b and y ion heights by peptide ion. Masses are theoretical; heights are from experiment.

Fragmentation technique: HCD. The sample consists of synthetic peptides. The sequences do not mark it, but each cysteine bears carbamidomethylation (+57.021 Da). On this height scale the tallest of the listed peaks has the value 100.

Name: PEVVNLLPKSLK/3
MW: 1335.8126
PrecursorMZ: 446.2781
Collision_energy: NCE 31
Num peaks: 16
147.113 21 y1
227.103 13 b2
260.197 5 y2
286.692 18 y5^2+
326.171 19 b3
347.229 19 y3
425.239 13 b4
475.324 5 y4
506.332 5 y9^2+
539.282 38 b5
555.866 4 y10^2+
572.377 100 y5
652.366 32 b6
685.461 12 y6
798.545 4 y7
912.588 9 y8

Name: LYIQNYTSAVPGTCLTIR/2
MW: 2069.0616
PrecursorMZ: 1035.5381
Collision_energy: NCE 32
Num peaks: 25
175.119 5 y1
277.155 20 b2
288.203 2 y2
389.251 2 y3
390.239 3 b3
502.335 1 y4
518.297 1 b4
632.340 2 b5
662.365 2 y5
763.413 1 y6
795.404 2 b6
820.435 3 y7
896.451 1 b7
917.487 100 y8
1016.556 15 y9
1054.520 1 b9
1087.593 10 y10
1153.589 1 b10
1174.625 18 y11
1275.673 27 y12
1438.736 11 y13
1552.779 11 y14
1680.837 3 y15
1681.825 1 b15
1793.921 1 y16

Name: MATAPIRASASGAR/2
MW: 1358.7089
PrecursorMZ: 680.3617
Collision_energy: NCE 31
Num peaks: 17
175.119 100 y1
203.085 42 b2
303.178 10 y3
304.133 61 b3
375.170 16 b4
493.281 31 y10^2+
528.799 26 y11^2+
548.279 17 y6
579.323 14 y12^2+
619.316 34 y7
741.408 20 b7
899.477 13 b9
970.514 5 b10
985.554 8 y10
1057.546 12 b11
1114.567 12 b12
1185.604 48 b13

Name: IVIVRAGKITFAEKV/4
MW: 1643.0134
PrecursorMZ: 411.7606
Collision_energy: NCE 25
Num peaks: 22
118.086 5 y1
213.160 14 b2
246.181 5 y2
297.168 1 y5^2+
326.244 1 b3
347.692 2 y6^2+
375.224 2 y3
404.234 2 y7^2+
419.287 6 b8^2+
440.266 4 y12^3+
446.261 7 y4
466.954 1 b13^3+
477.961 100 y13^3+
510.984 78 y14^3+
532.311 1 y10^2+
593.329 10 y5
610.362 2 y11^2+
659.896 8 y12^2+
694.377 11 y6
716.438 10 y13^2+
807.461 1 y7
837.567 1 b8

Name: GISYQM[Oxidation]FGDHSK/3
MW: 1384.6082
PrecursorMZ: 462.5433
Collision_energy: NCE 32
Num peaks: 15
147.113 18 y1
171.113 64 b2
234.145 37 y2
258.145 10 b3
345.664 6 y6^2+
371.204 54 y3
419.182 9 y7^2+
483.211 29 y8^2+
486.231 14 y4
543.252 67 y5
564.743 26 y9^2+
608.259 54 y10^2+
690.321 100 y6
837.356 74 y7
965.415 33 y8

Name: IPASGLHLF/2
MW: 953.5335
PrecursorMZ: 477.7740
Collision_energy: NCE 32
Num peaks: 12
166.086 13 y1
211.144 14 b2
279.170 16 y2
338.692 34 b7^2+
416.229 27 y3
421.232 100 y8^2+
426.235 17 b5
586.335 7 y5
673.367 49 y6
676.378 18 b7
744.404 54 y7
841.457 38 y8

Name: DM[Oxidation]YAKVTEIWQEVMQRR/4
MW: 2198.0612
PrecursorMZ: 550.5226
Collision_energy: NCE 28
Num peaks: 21
175.119 21 y1
263.070 22 b2
345.197 7 y5^2+
378.194 12 y8^3+
409.719 9 y6^2+
415.889 8 y9^3+
426.133 8 b3
473.748 41 y7^2+
497.170 6 b4
566.788 100 y8^2+
568.307 20 y13^3+
591.986 21 y14^3+
623.330 52 y9^2+
646.340 95 y15^3+
687.851 36 y10^2+
738.375 30 y11^2+
787.909 18 y12^2+
851.956 5 y13^2+
887.475 6 y14^2+
954.424 12 b8
1067.508 7 b9

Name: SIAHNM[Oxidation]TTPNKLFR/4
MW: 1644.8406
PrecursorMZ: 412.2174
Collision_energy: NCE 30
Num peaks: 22
175.119 53 y1
201.123 33 b2
282.187 9 y4^2+
322.187 62 y2
339.208 8 y5^2+
387.735 84 y6^2+
409.219 6 b4
435.271 83 y3
438.259 21 y7^2+
458.903 44 y11^3+
482.582 53 y12^3+
488.782 4 y8^2+
520.277 5 y13^3+
523.262 6 b5
562.300 19 y9^2+
563.366 39 y4
619.322 27 y10^2+
677.409 37 y5
687.851 6 y11^2+
774.462 100 y6
875.510 9 y7
976.557 11 y8